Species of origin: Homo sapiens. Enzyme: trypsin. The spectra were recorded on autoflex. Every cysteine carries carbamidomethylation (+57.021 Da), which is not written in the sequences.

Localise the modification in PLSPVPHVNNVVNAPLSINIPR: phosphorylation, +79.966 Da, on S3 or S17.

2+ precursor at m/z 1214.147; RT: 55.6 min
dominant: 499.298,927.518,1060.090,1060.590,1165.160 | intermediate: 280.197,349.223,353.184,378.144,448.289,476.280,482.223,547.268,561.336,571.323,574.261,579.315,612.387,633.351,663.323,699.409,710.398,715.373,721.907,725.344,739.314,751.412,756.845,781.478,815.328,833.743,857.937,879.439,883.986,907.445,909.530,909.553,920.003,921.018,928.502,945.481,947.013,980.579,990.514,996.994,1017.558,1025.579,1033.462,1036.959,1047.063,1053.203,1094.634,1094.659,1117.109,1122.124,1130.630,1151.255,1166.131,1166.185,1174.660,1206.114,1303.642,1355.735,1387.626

Fits S3, not S17: y8 at 909.553, y17^2 at 927.518 and y19^2 at 1025.579. The residue carrying it is S3: PLS(+79.97)PVPHVNNVVNAPLSINIPR.

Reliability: 99%
Labelled peaks:
378.144 b3
476.280 b5-H3PO4
499.298 y4
574.261 b5
612.387 y5
699.409 y6
710.398 b7-H3PO4
907.445 b8
909.553 y8
927.518 y17^2
980.579 y9
1025.579 y19^2
1060.090 y20-H3PO4^2
1060.590 y20-H3PO4^2 M+1
1094.634 y10
1165.160 precursor-H3PO4^2